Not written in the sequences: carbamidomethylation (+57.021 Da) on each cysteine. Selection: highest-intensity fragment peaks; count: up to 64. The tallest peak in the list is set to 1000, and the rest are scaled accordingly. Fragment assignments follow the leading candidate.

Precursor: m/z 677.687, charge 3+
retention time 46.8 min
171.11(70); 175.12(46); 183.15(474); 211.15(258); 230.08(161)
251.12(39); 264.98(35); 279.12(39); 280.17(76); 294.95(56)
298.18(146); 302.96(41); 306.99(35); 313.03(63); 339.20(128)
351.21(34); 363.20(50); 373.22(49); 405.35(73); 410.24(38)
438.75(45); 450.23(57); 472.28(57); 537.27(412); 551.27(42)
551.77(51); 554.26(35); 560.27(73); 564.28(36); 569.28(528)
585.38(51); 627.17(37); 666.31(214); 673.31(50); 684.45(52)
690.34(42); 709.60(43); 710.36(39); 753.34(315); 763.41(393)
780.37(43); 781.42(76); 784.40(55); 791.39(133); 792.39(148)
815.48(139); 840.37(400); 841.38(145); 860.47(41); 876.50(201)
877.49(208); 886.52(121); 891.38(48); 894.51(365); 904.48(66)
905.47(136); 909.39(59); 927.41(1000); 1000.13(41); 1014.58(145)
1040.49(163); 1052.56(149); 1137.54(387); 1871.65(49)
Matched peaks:
- 171.11: GL internal
- 175.12: y1
- 183.15: PL-28 internal
- 211.15: PL internal
- 280.17: SIP-18 internal
- 298.18: SIP internal
- 339.20: PLQ internal
- 363.20: y3
- 410.24: b4
- 450.23: y4
- 537.27: y5
- 560.27: y11-18^2
- 564.28: b6-17
- 569.28: y11^2
- 666.31: y6
- 753.34: y7
- 763.41: b8-18
- 781.42: b8
- 840.37: y8
- 876.50: b9-18
- 877.49: b9-17
- 894.51: b9
- 909.39: y9-18
- 927.41: y9
- 1040.49: y10
- 1137.54: y11
Proposed sequence: APLQNGLSIPLSSSESSSTR (confidence 99%)
Intensity explained: 70%
Bond coverage: 12 of 19
Organism: Homo sapiens
Precursor neutral mass: 2030.039 Da
Residues whose order the peaks leave open: A1-Q4, N5-S8, S18-T19

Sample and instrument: Sample: Homo sapiens. The digestion used trypsin. The fragmentation method was HCD.